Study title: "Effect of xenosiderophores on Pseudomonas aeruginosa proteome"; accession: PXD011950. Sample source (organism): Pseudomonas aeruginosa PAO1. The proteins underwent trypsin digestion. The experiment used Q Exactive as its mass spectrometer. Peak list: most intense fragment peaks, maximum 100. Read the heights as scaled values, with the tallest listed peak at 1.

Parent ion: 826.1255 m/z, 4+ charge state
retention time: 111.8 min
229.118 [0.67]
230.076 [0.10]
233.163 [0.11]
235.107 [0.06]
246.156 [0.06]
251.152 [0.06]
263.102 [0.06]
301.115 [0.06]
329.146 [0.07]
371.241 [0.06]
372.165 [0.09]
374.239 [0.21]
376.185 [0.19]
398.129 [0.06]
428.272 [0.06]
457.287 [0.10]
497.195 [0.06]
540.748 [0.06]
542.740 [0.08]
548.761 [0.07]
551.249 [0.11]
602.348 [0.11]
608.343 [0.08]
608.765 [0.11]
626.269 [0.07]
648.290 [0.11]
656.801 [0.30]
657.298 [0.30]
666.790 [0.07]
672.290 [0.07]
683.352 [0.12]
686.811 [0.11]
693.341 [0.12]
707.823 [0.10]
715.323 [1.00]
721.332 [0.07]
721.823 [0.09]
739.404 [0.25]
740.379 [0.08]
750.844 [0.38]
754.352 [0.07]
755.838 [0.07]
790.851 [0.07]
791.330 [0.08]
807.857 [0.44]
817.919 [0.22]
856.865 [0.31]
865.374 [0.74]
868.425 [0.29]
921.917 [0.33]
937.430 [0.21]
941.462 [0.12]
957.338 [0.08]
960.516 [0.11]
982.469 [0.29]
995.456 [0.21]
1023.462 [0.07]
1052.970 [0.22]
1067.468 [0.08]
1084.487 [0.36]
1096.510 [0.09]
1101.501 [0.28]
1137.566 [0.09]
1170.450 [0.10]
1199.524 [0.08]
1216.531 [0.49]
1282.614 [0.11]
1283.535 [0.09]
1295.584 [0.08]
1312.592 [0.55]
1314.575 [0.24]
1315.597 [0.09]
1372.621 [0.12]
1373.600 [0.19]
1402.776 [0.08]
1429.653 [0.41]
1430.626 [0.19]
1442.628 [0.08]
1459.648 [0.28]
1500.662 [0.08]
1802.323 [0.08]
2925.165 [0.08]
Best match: VEFGLHGGANNTDFIDNAGGVDC[+57.0215]SDHEVNIK
Chance of being right: 99%
Calculated mass: 3300.4742 Da
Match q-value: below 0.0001
Protein match: NAD-specific glutamate dehydrogenase (gdhB, Q9HZE0)
Protein's organism: Pseudomonas aeruginosa
Residues the ladder does not order: V1-E2, G4-H6, G8-A9, S24-D25, E27-V28, N29-K31
Marked peaks:
y(3): 374.24
y(5): 602.35
y(6): 739.40
y(8): 941.46
y(9): 1101.50
y(9)^2+: 551.25
y(10): 1216.53
y(10)^2+: 608.77
y(11): 1315.60
y(12): 1372.62
y(12)^2+: 686.81
y(13): 1429.65
y(13)^2+: 715.32
y(14): 1500.66
y(14)^2+: 750.84
y(15)^2+: 807.86
y(16)^2+: 865.37
y(17)^2+: 921.92
y(18)^2+: 995.46
y(19)^2+: 1052.97
b(2): 229.12
b(3): 376.19
b(6): 683.35
b(7): 740.38
b(9): 868.43
b(10): 982.47
b(11): 1096.51
b(11)^2+: 548.76
b(13): 1312.59
b(13)^2+: 656.80
b(14): 1459.65
y(9)-NH3: 1084.49
y(9)-NH3^2+: 542.74
y(16)-NH3^2+: 856.87
b(13)-NH3: 1295.58
b(13)-NH3^2+: 648.29
b(14)-NH3: 1442.63
b(14)-H2O^2+: 721.33
b(14)-NH3^2+: 721.82
int DN: 230.08
int DF-CO: 235.11
int LH: 251.15
int DF: 263.10
int DNA: 301.12
int GGVD: 329.15
b(13)^2+ iso1: 657.30